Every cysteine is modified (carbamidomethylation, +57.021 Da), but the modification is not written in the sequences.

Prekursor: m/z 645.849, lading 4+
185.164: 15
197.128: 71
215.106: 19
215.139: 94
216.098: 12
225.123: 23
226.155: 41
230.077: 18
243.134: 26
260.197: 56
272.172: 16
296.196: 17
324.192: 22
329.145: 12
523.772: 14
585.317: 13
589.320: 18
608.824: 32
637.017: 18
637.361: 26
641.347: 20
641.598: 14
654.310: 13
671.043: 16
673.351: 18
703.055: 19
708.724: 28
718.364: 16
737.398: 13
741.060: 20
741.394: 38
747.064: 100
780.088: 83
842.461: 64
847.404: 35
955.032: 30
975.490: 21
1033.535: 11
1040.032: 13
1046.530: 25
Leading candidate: ELVDNTPKPLKEGIAKEEAEELK, very high, 99%
Modifications: none
Monoisotopic mass: 2579.3694 Da
Share of listed intensity explained: 74%
Organism: Bacillus subtilis
Neutral mass: 2579.367 Da
Stretches of unproven order: E1-L2, N5-T6, P7-K8, P9-L10, G13-I14, A19-E21, L22-K23
Peaks accounted for:
185.164: 15 = ?
197.128: 71 = ?
215.106: 19 = ?
215.139: 94 = a2
216.098: 12 = int(NT)
225.123: 23 = b2-H2O
226.155: 41 = int(PK)
230.077: 18 = int(DN)
243.134: 26 = b2
260.197: 56 = y2
272.172: 16 = ?
296.196: 17 = ?
324.192: 22 = b3-H2O
329.145: 12 = int(VDN)
523.772: 14 = y9^2
585.317: 13 = y21^4
589.320: 18 = y5
608.824: 32 = y11^2
637.017: 18 = ?
637.361: 26 = ?
641.347: 20 = parent-H2O^4
641.598: 14 = parent-NH3^4
654.310: 13 = b6-H2O
671.043: 16 = ?
673.351: 18 = y12^2
703.055: 19 = ?
708.724: 28 = y19^3
718.364: 16 = y6
737.398: 13 = y13^2
741.060: 20 = ?
741.394: 38 = ?
747.064: 100 = y20^3
780.088: 83 = y21^3
842.461: 64 = y15^2
847.404: 35 = y7
955.032: 30 = y17^2
975.490: 21 = y8
1033.535: 11 = ?
1040.032: 13 = ?
1046.530: 25 = y9

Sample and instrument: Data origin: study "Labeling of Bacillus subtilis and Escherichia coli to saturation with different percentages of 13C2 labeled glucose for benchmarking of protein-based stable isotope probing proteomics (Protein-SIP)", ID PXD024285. The study covers Escherichia coli and Bacillus subtilis subsp. subtilis 6051-HGW. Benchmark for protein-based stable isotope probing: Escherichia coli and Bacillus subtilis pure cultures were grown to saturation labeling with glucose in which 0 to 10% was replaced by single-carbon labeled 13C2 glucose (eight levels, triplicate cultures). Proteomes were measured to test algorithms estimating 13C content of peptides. Recorded for this sample: strain: ATCC 6051; material: cells; medium: Bacillus minimal medium with glucose; treatment: glucose-2-13C labeling; dose: 0% 13C2 glucose (natural abundance). Proteolysis: trypsin. Instrument used: Q Exactive Plus. Fragmentation used: HCD.